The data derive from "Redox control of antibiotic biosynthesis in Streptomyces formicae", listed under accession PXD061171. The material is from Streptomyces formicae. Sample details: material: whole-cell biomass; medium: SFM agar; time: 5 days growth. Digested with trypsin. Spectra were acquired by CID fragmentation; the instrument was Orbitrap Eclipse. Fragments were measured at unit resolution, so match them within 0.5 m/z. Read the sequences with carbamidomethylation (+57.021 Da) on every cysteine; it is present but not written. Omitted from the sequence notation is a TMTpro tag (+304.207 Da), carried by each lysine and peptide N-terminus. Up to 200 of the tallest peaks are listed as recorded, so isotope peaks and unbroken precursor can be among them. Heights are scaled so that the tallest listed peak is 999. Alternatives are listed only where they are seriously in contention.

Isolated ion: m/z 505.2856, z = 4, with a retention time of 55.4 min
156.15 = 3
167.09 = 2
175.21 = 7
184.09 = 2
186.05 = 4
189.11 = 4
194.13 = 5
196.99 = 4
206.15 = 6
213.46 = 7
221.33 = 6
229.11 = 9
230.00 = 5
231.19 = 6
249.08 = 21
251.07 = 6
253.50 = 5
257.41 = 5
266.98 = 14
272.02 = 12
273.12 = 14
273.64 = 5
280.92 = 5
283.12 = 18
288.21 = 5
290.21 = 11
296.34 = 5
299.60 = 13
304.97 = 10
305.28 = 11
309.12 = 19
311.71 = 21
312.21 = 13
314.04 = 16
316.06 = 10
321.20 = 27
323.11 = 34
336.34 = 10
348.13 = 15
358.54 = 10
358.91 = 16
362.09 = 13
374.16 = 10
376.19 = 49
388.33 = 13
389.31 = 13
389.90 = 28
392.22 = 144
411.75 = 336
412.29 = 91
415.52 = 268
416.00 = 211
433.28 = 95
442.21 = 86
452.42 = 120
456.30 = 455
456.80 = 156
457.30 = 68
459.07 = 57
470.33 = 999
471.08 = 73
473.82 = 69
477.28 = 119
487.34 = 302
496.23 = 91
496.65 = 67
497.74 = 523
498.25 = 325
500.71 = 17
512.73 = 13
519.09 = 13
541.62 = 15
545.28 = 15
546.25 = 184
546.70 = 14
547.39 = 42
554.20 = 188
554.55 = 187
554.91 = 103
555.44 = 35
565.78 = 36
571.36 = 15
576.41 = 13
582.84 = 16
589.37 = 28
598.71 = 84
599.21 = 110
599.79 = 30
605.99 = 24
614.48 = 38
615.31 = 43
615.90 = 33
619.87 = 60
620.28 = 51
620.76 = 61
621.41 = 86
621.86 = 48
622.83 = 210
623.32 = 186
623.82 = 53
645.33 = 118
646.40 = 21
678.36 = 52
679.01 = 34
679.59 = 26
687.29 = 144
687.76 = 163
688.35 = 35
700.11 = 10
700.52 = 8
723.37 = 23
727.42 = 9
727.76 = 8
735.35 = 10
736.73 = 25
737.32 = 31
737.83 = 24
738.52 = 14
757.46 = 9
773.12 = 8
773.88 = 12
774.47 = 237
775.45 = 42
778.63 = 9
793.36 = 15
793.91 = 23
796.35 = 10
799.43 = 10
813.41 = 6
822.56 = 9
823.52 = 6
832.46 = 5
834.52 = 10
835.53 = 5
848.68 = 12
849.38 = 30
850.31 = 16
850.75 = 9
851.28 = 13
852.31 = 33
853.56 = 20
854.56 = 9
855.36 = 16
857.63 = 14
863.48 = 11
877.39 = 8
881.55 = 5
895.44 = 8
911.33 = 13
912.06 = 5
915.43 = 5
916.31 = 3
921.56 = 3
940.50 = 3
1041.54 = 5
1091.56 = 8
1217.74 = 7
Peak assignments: 311.71 y5²⁺ | 723.37 y6 | 411.75 y7²⁺ | 497.74 y9²⁺ | 554.20 y10²⁺ | 622.83 y11²⁺ | 415.52 y11³⁺ | 687.76 y12²⁺ | 433.28 b1 | 546.25 b2 | 645.33 b3 | 774.47 b4 | 456.30 b5²⁺ | 599.21 b8²⁺ | 646.40 b3 M+1 | 775.45 b4 M+1
Suggested sequence: QLVEHIGDVTGHRPR - 99%
Mods: only the fixed ones; Calculated mass: 2017.1142 Da; Precursor mass error: -0.4 ppm; Bond coverage: 9 of 14; From protein: UDP-glucose 4-epimerase (KY5_0698, A0A291Q2K6); Location: 262-276; Taxon: Streptomyces formicae; Precursor neutral mass: 2017.113 Da; Order not shown by the fragments: G7-D8, G11-R15